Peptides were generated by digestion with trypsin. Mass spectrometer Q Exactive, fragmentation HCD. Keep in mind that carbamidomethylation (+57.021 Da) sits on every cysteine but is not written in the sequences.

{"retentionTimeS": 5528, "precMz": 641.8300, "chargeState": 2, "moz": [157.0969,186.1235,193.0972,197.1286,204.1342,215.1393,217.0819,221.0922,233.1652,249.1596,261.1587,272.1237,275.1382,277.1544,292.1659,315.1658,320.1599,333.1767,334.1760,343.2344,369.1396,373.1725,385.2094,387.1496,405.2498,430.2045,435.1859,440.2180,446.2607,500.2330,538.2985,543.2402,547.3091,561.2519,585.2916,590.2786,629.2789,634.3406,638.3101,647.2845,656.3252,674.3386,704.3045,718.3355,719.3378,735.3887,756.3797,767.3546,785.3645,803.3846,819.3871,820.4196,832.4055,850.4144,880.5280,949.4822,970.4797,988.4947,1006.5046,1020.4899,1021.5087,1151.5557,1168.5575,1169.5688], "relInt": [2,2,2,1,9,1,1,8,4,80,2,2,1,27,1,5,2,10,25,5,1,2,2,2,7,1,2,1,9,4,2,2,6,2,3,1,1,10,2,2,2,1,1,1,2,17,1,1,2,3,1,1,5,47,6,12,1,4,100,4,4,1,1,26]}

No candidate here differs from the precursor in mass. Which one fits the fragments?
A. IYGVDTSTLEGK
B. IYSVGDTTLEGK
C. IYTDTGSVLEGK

IYGVDTSTLEGK, option A. How many b and y ions does each candidate match? 13 for A, 9 for B and 7 for C.

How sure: confident
Matched peaks: 1006.5046 = y10, 249.1596 = a2, 850.4144 = y8, 277.1544 = b2, 1169.5688 = y11, 334.1760 = b3, 735.3887 = y7, 949.4822 = y9, 634.3406 = y6, 333.1767 = y3, 446.2607 = y4, 204.1342 = y2, 221.0922 = internal YG, 547.3091 = y5, 315.1658 = y3-H2O, 832.4055 = y8-H2O, 988.4947 = y10-H2O, 585.2916 = y11++, 435.1859 = internal YGVD, 320.1599 = internal YGV, 193.0972 = internal YG-CO, 157.0969 = internal GV, 373.1725 = internal GVDT, 186.1235 = y2-H2O, 272.1237 = internal GVD, 217.0819 = internal DT, 718.3355 = b7-H2O, 215.1393 = internal TL, 1151.5557 = y11-H2O, 197.1286 = internal TL-H2O, 819.3871 = b8-H2O